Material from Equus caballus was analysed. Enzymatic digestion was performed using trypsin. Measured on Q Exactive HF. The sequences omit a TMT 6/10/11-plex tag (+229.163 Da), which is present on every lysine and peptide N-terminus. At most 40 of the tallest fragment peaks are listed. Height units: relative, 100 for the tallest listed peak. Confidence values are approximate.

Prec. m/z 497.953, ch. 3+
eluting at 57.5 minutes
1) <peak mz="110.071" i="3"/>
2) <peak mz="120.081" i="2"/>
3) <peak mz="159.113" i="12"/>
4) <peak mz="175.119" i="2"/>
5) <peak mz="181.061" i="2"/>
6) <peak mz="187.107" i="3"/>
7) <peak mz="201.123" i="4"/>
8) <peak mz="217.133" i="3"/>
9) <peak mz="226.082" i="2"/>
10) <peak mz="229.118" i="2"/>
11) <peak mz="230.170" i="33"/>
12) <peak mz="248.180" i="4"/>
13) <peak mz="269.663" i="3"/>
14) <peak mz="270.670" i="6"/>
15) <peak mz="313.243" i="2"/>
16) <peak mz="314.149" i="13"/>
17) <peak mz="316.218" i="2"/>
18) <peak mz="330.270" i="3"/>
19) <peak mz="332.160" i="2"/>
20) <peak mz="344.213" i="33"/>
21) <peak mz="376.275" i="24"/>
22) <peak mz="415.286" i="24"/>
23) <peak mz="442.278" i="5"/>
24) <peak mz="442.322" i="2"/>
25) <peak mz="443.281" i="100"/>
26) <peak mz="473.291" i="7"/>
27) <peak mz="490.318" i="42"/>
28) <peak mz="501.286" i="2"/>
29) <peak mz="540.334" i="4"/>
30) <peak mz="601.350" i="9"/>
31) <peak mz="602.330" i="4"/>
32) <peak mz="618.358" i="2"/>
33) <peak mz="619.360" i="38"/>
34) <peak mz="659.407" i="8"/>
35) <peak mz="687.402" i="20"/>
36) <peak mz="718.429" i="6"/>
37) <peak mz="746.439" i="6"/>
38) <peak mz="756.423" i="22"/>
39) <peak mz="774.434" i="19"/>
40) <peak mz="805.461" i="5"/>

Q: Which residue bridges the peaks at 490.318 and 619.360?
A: Subtraction gives 129.042, which matches the residue mass of glutamate (E) (129.043).

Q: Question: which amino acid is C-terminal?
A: That is lysine (K).

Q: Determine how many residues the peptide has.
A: It has 9 residues.

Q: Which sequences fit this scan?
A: NVPFSVENK, 0.99

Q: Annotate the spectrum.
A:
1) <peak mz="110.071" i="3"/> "none"
2) <peak mz="120.081" i="2"/> "F immonium"
3) <peak mz="159.113" i="12"/> "internal-SV-CO"
4) <peak mz="175.119" i="2"/> "none"
5) <peak mz="181.061" i="2"/> "none"
6) <peak mz="187.107" i="3"/> "internal-SV"
7) <peak mz="201.123" i="4"/> "internal-VE-CO"
8) <peak mz="217.133" i="3"/> "none"
9) <peak mz="226.082" i="2"/> "none"
10) <peak mz="229.118" i="2"/> "internal-VE"
11) <peak mz="230.170" i="33"/> "tag ion"
12) <peak mz="248.180" i="4"/> "none"
13) <peak mz="269.663" i="3"/> "none"
14) <peak mz="270.670" i="6"/> "none"
15) <peak mz="313.243" i="2"/> "none"
16) <peak mz="314.149" i="13"/> "internal-PFS-H2O"
17) <peak mz="316.218" i="2"/> "a1"
18) <peak mz="330.270" i="3"/> "none"
19) <peak mz="332.160" i="2"/> "internal-PFS"
20) <peak mz="344.213" i="33"/> "b1"
21) <peak mz="376.275" i="24"/> "y1"
22) <peak mz="415.286" i="24"/> "a2"
23) <peak mz="442.278" i="5"/> "none"
24) <peak mz="442.322" i="2"/> "none"
25) <peak mz="443.281" i="100"/> "b2"
26) <peak mz="473.291" i="7"/> "y2-NH3"
27) <peak mz="490.318" i="42"/> "y2"
28) <peak mz="501.286" i="2"/> "none"
29) <peak mz="540.334" i="4"/> "b3"
30) <peak mz="601.350" i="9"/> "y3-H2O"
31) <peak mz="602.330" i="4"/> "y3-NH3"
32) <peak mz="618.358" i="2"/> "none"
33) <peak mz="619.360" i="38"/> "y3"
34) <peak mz="659.407" i="8"/> "a4"
35) <peak mz="687.402" i="20"/> "b4"
36) <peak mz="718.429" i="6"/> "y4"
37) <peak mz="746.439" i="6"/> "a5"
38) <peak mz="756.423" i="22"/> "b5-H2O"
39) <peak mz="774.434" i="19"/> "b5"
40) <peak mz="805.461" i="5"/> "y5"

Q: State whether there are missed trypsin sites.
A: It has none.

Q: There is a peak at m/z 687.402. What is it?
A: The signal at m/z 687.402 is annotated b4: the first 4 residues (NVPF), charge 1+.